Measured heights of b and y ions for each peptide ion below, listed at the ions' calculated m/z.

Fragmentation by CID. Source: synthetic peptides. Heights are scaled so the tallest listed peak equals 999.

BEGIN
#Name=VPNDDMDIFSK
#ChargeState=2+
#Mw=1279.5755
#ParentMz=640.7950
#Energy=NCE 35
|ProductMz|rel. int.|Annotation|
|-----|-----|-----|
|197.13|10|b2|
|234.14|29|y2|
|305.17|1|y5++|
|311.17|11|b3|
|381.21|37|y3|
|426.20|17|b4|
|428.20|32|y7++|
|485.71|3|y8++|
|494.30|85|y4|
|541.23|19|b5|
|542.73|20|y9++|
|591.26|999|y10++|
|609.32|32|y5|
|672.27|4|b6|
|740.36|47|y6|
|787.29|62|b7|
|855.39|67|y7|
|900.38|28|b8|
|970.42|63|y8|
|1047.45|26|b9|
|1084.46|136|y9|
|1134.48|8|b10|
|1181.51|33|y10|
END

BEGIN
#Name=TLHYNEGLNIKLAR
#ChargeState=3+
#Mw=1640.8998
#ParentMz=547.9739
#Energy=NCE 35
|ProductMz|rel. int.|Annotation|
|-----|-----|-----|
|175.12|19|y1|
|180.12|1|y3++|
|215.14|38|b2|
|244.17|26|y4++|
|246.16|20|y2|
|258.13|5|b4++|
|315.16|6|b5++|
|352.20|145|b3|
|357.73|56|y6++|
|359.24|112|y3|
|408.19|10|b7++|
|414.28|23|y7++|
|442.79|202|y8++|
|487.34|193|y4|
|507.31|67|y9++|
|515.26|57|b4|
|521.75|116|b9++|
|564.33|216|y10++|
|578.29|23|b10++|
|600.42|51|y5|
|629.30|17|b5|
|642.34|17|b11++|
|645.86|999|y11++|
|698.88|64|b12++|
|714.39|896|y12++|
|714.46|896|y6|
|734.40|15|b13++|
|758.35|49|b6|
|815.37|36|b7|
|827.55|10|y7|
|884.57|40|y8|
|928.45|25|b8|
|1013.61|13|y9|
|1042.50|37|b9|
|1127.65|14|y10|
|1155.58|17|b10|
|1290.72|2|y11|
|1396.76|1|b12|
END

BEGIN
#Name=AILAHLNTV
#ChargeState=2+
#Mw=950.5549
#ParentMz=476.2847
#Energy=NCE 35
|ProductMz|rel. int.|Annotation|
|-----|-----|-----|
|185.13|384|b2|
|219.13|378|y2|
|292.16|2|y5++|
|298.21|107|b3|
|310.20|4|b6++|
|333.18|24|y3|
|367.22|31|b7++|
|369.25|55|b4|
|384.22|222|y7++|
|417.75|378|b8++|
|440.77|19|y8++|
|446.26|32|y4|
|506.31|51|b5|
|583.32|65|y5|
|619.39|73|b6|
|654.36|237|y6|
|733.44|600|b7|
|767.44|999|y7|
|834.48|266|b8|
|880.53|3|y8|
END

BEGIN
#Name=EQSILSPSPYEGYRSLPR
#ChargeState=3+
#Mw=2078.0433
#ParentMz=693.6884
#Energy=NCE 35
|ProductMz|rel. int.|Annotation|
|-----|-----|-----|
|258.11|11|b2|
|272.17|9|y2|
|345.14|6|b3|
|385.26|6|y3|
|396.23|5|y6++|
|424.74|15|y7++|
|458.22|25|b4|
|472.29|17|y4|
|489.26|6|y8++|
|571.31|57|b5|
|619.32|41|y10++|
|628.39|96|y5|
|658.34|158|b6|
|711.36|602|y12++|
|754.88|850|y13++|
|755.39|850|b7|
|791.45|10|y6|
|804.39|24|b14++|
|811.42|999|y14++|
|842.43|20|b8|
|848.47|21|y7|
|867.96|61|y15++|
|904.45|17|b16++|
|911.48|134|y16++|
|939.48|18|b9|
|952.97|14|b17++|
|975.51|18|y17++|
|977.52|6|y8|
|1102.54|1|b10|
|1140.58|4|y9|
|1231.58|2|b11|
|1288.61|1|b12|
|1421.72|1|y12|
END

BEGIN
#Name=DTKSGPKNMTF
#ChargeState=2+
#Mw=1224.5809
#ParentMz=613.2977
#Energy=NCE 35
|ProductMz|rel. int.|Annotation|
|-----|-----|-----|
|217.08|25|b2|
|245.12|38|b5++|
|267.13|85|y2|
|345.18|32|b3|
|369.19|65|y6++|
|398.17|16|y3|
|432.21|64|b4|
|441.21|34|y8++|
|480.23|77|b9++|
|489.23|98|b5|
|505.26|176|y9++|
|530.76|432|b10++|
|555.78|999|y10++|
|586.28|175|b6|
|640.31|22|y5|
|714.38|78|b7|
|737.37|107|y6|
|794.39|154|y7|
|828.42|46|b8|
|881.42|307|y8|
|959.46|155|b9|
|1009.51|20|y9|
|1060.51|64|b10|
END

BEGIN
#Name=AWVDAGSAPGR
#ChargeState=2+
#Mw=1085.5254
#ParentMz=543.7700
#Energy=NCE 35
|ProductMz|rel. int.|Annotation|
|-----|-----|-----|
|175.12|26|y1|
|232.14|25|y2|
|244.13|1|y5++|
|258.12|775|b2|
|272.65|2|y6++|
|329.19|999|y3|
|357.19|392|b3|
|400.23|510|y4|
|415.21|68|y9++|
|472.22|168|b4|
|487.26|319|y5|
|508.25|65|y10++|
|600.28|170|b6|
|615.32|249|y7|
|687.31|372|b7|
|730.35|912|y8|
|758.35|647|b8|
|829.42|980|y9|
|855.40|41|b9|
|912.42|19|b10|
END

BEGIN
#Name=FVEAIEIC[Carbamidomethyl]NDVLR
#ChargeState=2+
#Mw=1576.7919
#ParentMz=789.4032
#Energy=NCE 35
|ProductMz|rel. int.|Annotation|
|-----|-----|-----|
|247.14|40|b2|
|288.20|66|y2|
|376.19|64|b3|
|387.27|50|y3|
|445.23|3|y7++|
|447.22|230|b4|
|502.30|79|y4|
|509.75|6|y8++|
|560.31|266|b5|
|566.29|15|y9++|
|601.81|9|y10++|
|616.34|192|y5|
|666.33|187|y11++|
|689.35|363|b6|
|715.87|13|y12++|
|776.37|683|y6|
|802.43|130|b7|
|889.46|525|y7|
|962.47|96|b8|
|1018.50|999|y8|
|1076.51|38|b9|
|1131.58|249|y9|
|1191.54|49|b10|
|1202.62|156|y10|
|1290.60|96|b11|
|1331.66|80|y11|
|1403.69|111|b12|
|1430.73|1|y12|
END

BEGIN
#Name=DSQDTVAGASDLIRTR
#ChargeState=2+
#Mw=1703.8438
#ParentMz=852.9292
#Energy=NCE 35
|ProductMz|rel. int.|Annotation|
|-----|-----|-----|
|276.17|7|y2|
|331.12|8|b3|
|432.27|10|y3|
|446.15|8|b4|
|466.27|3|y8++|
|494.78|16|y9++|
|530.30|27|y10++|
|545.35|7|y4|
|547.20|14|b5|
|579.83|16|y11++|
|630.36|565|y12++|
|646.27|14|b6|
|658.44|204|y5|
|687.87|32|y13++|
|715.35|1|b14++|
|717.30|14|b7|
|751.90|17|y14++|
|765.87|4|b15++|
|773.46|35|y6|
|774.33|12|b8|
|795.42|999|y15++|
|860.49|6|y7|
|931.53|7|y8|
|932.40|13|b10|
|988.55|23|y9|
|1047.42|12|b11|
|1059.59|21|y10|
|1158.66|4|y11|
|1160.51|2|b12|
|1259.71|2|y12|
|1273.59|1|b13|
|1374.73|1|y13|
|1429.69|8|b14|
|1502.79|1|y14|
|1530.74|14|b15|
END

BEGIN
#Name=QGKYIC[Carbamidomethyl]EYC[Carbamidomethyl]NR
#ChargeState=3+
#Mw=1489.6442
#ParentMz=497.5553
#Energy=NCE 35
|ProductMz|rel. int.|Annotation|
|-----|-----|-----|
|175.12|51|y1|
|186.09|19|b2|
|225.10|29|y3++|
|239.13|2|b4++|
|289.16|160|y2|
|295.67|50|b5++|
|306.63|289|y4++|
|314.18|13|b3|
|371.15|38|y5++|
|375.68|105|b6++|
|440.21|307|b7++|
|449.19|999|y3|
|451.17|485|y6++|
|477.25|41|b4|
|507.71|116|y7++|
|521.74|107|b8++|
|589.24|34|y8++|
|590.33|167|b5|
|612.26|873|y4|
|653.29|50|y9++|
|658.77|17|b10++|
|681.80|161|y10++|
|741.30|536|y5|
|750.36|75|b6|
|879.40|26|b7|
|901.33|56|y6|
|1014.41|7|y7|
|1042.47|1|b8|
|1177.48|2|y8|
END

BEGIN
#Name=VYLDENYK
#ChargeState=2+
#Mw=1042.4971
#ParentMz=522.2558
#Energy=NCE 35
|ProductMz|rel. int.|Annotation|
|-----|-----|-----|
|263.14|653|b2|
|277.13|7|y4++|
|310.18|16|y2|
|334.65|1|y5++|
|376.22|128|b3|
|424.22|32|y3|
|472.72|2|y7++|
|491.25|61|b4|
|553.26|94|y4|
|620.29|13|b5|
|668.29|598|y5|
|734.34|8|b6|
|781.37|999|y6|
|897.40|14|b7|
|944.44|184|y7|
END

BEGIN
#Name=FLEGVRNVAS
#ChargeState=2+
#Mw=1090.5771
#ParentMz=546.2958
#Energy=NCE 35
|ProductMz|rel. int.|Annotation|
|-----|-----|-----|
|177.09|42|y2|
|261.16|148|b2|
|276.16|4|y3|
|323.19|1|y6++|
|390.20|76|y4|
|390.20|76|b3|
|408.72|17|b7++|
|416.22|50|y8++|
|447.22|23|b4|
|458.26|326|b8++|
|472.76|17|y9++|
|493.77|999|b9++|
|645.37|32|y6|
|702.39|249|y7|
|702.39|249|b6|
|816.44|36|b7|
|831.43|345|y8|
|915.50|268|b8|
|944.52|7|y9|
|986.54|46|b9|
END

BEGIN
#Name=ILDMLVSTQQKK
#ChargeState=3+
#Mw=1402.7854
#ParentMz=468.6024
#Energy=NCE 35
|ProductMz|rel. int.|Annotation|
|-----|-----|-----|
|147.11|1|y1|
|202.14|1|y3++|
|227.18|62|b2|
|266.17|1|y4++|
|275.21|1|y2|
|316.69|1|y5++|
|342.20|9|b3|
|360.21|6|y6++|
|403.27|1|y3|
|409.74|4|y7++|
|473.24|1|b4|
|531.80|36|y9++|
|586.33|4|b5|
|589.32|999|y10++|
|629.35|1|b11++|
|632.37|1|y5|
|645.86|304|y11++|
|685.40|2|b6|
|719.40|6|y6|
|772.43|1|b7|
|818.47|2|y7|
|873.48|1|b8|
|931.56|1|y8|
END

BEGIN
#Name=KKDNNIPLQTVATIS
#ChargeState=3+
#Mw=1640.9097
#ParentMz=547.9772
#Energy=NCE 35
|ProductMz|rel. int.|Annotation|
|-----|-----|-----|
|219.13|20|y2|
|257.20|1|b2|
|300.66|1|b5++|
|320.18|8|y3|
|357.20|77|b6++|
|372.22|1|b3|
|391.22|6|y4|
|405.73|4|b7++|
|462.27|13|b8++|
|486.27|3|b4|
|490.29|2|y5|
|526.30|27|b9++|
|576.82|4|b10++|
|591.33|10|y6|
|600.31|1|b5|
|626.36|26|b11++|
|661.88|51|b12++|
|712.40|295|b13++|
|719.39|3|y7|
|757.41|1|y14++|
|768.94|999|b14++|
|810.45|1|b7|
|832.48|1|y8|
|923.53|1|b8|
|929.53|29|y9|
|1042.61|1|y10|
|1051.59|1|b9|
END

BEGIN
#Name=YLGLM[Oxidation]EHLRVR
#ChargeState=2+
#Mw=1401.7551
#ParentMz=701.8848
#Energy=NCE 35
|ProductMz|rel. int.|Annotation|
|-----|-----|-----|
|274.19|93|y2|
|277.15|78|b2|
|334.18|103|b3|
|340.72|37|y5++|
|405.24|78|y6++|
|430.29|50|y3|
|430.70|50|b7++|
|447.26|75|b4|
|478.76|11|y7++|
|487.24|34|b8++|
|543.37|112|y4|
|563.81|191|y9++|
|565.29|94|b9++|
|594.30|65|b5|
|614.83|155|b10++|
|620.35|261|y10++|
|680.43|999|y5|
|723.34|139|b6|
|809.47|29|y6|
|860.40|114|b7|
|956.51|34|y7|
|973.48|122|b8|
|1069.59|6|y8|
|1126.61|38|y9|
|1129.58|148|b9|
|1228.65|319|b10|
|1239.70|7|y10|
END